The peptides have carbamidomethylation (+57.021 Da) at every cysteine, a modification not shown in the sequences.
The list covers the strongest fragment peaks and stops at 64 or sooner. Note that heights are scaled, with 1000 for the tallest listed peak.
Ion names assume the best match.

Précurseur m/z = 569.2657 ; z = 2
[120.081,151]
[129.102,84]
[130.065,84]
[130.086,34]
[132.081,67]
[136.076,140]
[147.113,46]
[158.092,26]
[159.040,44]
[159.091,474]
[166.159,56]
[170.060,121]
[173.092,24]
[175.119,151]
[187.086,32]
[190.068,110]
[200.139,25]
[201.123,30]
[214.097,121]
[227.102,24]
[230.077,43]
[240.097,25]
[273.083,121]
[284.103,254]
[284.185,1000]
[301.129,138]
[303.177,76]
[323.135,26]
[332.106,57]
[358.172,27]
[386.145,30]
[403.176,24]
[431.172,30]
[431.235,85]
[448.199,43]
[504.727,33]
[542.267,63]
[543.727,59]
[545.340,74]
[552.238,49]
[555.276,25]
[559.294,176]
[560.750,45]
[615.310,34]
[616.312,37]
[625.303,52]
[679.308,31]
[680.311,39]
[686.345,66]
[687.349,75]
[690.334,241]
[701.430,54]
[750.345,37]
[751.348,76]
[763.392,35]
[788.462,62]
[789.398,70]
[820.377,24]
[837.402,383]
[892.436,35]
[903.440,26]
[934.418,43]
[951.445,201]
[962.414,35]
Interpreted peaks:
y1 +R 175.119
y2 +Q 303.177
y3 +Q 431.235
y4 +Q 559.294
y5 +M 690.334
y6 +F 837.402
y7 +N 951.445
b2 +WN 301.129
b3 +F 448.199
y1-NH3 158.092
y4-NH3 542.267
y6-NH3 820.377
y7-NH3 934.418
b2-NH3 284.103
b3-NH3 431.172
parent-NH3²⁺ 560.750
imm F 120.081
imm W 159.091
Likeliest peptide: WNFMQQQR (99%)
Molecular formula: C50H72N16O13S
Theoretical neutral mass: 1136.5185 Da
Mass error: -1.5 ppm
Share of listed intensity explained: 43%
Cleavages seen: 7 of 7
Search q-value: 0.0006
From protein: Keratin, type II cuticular Hb2 (KRT82, Q9NSB4)
Protein positions: 152-159
Protein's organism: Homo sapiens

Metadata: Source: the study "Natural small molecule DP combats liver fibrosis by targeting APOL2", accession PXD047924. The biological material was derived from Homo sapiens. Digested with trypsin. Spectra were recorded on Q Exactive using HCD fragmentation.